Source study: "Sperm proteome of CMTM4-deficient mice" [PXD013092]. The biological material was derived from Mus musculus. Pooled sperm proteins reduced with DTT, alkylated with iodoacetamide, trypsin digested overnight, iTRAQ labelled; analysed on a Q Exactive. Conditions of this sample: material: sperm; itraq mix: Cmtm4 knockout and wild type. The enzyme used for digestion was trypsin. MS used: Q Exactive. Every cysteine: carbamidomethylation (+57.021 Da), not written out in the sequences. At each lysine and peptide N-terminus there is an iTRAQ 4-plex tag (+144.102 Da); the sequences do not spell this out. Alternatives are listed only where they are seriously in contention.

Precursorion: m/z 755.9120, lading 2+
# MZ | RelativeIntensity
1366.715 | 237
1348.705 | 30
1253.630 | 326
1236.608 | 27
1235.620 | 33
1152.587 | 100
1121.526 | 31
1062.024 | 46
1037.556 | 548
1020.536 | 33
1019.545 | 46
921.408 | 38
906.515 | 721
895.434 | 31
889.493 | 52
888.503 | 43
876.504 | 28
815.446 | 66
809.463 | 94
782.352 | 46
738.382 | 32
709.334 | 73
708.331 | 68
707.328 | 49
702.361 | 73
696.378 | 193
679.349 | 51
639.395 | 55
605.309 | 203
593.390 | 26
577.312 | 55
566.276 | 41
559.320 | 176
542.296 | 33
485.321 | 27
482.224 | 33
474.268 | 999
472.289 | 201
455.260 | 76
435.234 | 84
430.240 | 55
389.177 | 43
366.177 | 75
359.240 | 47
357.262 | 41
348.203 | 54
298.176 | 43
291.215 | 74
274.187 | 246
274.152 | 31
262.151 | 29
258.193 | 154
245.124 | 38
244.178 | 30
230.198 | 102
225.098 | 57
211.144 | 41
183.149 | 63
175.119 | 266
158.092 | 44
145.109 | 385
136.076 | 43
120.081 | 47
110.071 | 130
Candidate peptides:
1. ITDMPLHSPLSR [very strong]
Modified residues: only the fixed ones
Formula: C63[13C]3H111N18[15N]O19S
Theoretical neutral mass: 1509.8095 Da
Intensity explained: 78%
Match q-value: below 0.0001
From protein: Sperm-associated microtubule inner protein 10 (Spmip10, Q9D9I1)
Residues: 115-126
Observed mass: 1509.809 Da
Order not fixed by the main ion series: P9-L10
Fragment ions:
m/z 175.119: y1
m/z 262.151: y2
m/z 472.289: y4
m/z 559.320: y5
m/z 696.378: y6
m/z 809.463: y7
m/z 906.515: y8
m/z 1037.556: y9
m/z 1152.587: y10
m/z 1253.630: y11
m/z 258.193: b1
m/z 359.240: b2
m/z 474.268: b3
m/z 605.309: b4
m/z 702.361: b5
m/z 815.446: b6
m/z 158.092: y1-NH3
m/z 245.124: y2-NH3
m/z 455.260: y4-NH3
m/z 542.296: y5-NH3
m/z 679.349: y6-NH3
m/z 888.503: y8-H2O
m/z 889.493: y8-NH3
m/z 1019.545: y9-H2O
m/z 1020.536: y9-NH3
m/z 1235.620: y11-H2O
m/z 1236.608: y11-NH3
m/z 230.198: a1
m/z 577.312: a4
m/z 183.149: internal-PL-CO
m/z 211.144: internal-PL
m/z 225.098: internal-HS
m/z 298.176: internal-SPL
m/z 348.203: internal-PLH
m/z 435.234: internal-PLHS
m/z 110.071: imm. H
m/z 145.109: tag ion